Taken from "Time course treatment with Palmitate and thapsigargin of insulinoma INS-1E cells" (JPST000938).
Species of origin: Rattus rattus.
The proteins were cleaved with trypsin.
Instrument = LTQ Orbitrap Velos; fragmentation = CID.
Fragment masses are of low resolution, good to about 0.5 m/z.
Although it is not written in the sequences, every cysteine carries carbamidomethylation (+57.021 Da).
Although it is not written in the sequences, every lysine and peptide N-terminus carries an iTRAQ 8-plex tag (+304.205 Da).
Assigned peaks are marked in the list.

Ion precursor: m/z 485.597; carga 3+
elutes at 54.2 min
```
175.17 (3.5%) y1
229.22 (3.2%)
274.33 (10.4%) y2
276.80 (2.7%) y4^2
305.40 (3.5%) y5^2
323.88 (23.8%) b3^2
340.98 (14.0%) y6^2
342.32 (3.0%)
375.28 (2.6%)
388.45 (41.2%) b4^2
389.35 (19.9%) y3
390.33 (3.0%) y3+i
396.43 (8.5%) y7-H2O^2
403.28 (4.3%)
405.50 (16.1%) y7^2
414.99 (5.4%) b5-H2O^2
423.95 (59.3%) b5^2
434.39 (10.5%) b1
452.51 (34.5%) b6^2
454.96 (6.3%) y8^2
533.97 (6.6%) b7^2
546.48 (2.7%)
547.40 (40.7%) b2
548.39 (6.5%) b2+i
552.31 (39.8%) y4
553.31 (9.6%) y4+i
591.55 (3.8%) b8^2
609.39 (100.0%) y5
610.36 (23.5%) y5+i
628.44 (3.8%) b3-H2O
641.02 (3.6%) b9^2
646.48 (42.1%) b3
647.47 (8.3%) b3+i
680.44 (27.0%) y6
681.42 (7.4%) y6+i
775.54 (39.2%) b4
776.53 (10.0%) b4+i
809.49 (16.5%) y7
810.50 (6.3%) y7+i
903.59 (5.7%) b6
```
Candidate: ELVEAGYDVR
Est. probability: 0.99
Formula: C57[13C]7H103N16[15N]O21
Calculated mass: 1453.7720 Da
Backbone bonds with an ion: 9 of 9
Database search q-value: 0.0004
Observed mass: 1453.769 Da
Residues the ladder does not order: none